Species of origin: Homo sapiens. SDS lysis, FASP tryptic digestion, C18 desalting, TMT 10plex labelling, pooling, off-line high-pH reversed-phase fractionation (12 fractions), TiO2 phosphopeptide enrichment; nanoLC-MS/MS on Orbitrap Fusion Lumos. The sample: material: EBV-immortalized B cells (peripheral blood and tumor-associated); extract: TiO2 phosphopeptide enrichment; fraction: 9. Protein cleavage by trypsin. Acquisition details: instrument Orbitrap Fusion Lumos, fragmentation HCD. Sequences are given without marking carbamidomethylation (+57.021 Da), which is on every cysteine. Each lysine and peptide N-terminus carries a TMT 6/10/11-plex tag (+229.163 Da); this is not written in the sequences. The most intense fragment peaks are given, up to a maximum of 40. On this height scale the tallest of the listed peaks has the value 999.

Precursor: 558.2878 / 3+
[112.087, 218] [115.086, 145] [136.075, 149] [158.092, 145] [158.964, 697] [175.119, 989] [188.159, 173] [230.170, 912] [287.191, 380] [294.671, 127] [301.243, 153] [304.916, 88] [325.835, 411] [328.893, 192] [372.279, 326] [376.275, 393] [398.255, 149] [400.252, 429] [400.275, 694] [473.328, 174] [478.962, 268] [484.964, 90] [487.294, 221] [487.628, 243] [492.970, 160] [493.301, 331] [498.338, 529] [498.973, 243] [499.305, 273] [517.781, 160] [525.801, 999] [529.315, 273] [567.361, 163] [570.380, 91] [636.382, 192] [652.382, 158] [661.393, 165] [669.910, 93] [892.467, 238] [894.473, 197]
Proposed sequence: VAERRS[Phospho]S[Phospho]PLLR
Confidence: 0.99
Formula: C62[13C]4H120N21[15N]O24P2
Precursor error: -0.6 ppm
Cleavages seen: 4 of 10
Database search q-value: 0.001
Neutral mass: 1671.842 Da
Ions assigned:
[112.087, 218][imm(R-NH3)] [115.086, 145][none] [136.075, 149][none] [158.092, 145][y1-NH3] [158.964, 697][none] [175.119, 989][y1] [188.159, 173][none] [230.170, 912][tag ion] [287.191, 380][none] [294.671, 127][none] [301.243, 153][a1] [304.916, 88][none] [325.835, 411][none] [328.893, 192][none] [372.279, 326][a2] [376.275, 393][none] [398.255, 149][none] [400.252, 429][none] [400.275, 694][b2] [473.328, 174][none] [478.962, 268][none] [484.964, 90][none] [487.294, 221][none] [487.628, 243][none] [492.970, 160][none] [493.301, 331][none] [498.338, 529][y4] [498.973, 243][none] [499.305, 273][none] [517.781, 160][none] [525.801, 999][none] [529.315, 273][b3] [567.361, 163][y5-H3PO4] [570.380, 91][none] [636.382, 192][none] [652.382, 158][none] [661.393, 165][none] [669.910, 93][none] [892.467, 238][none] [894.473, 197][none]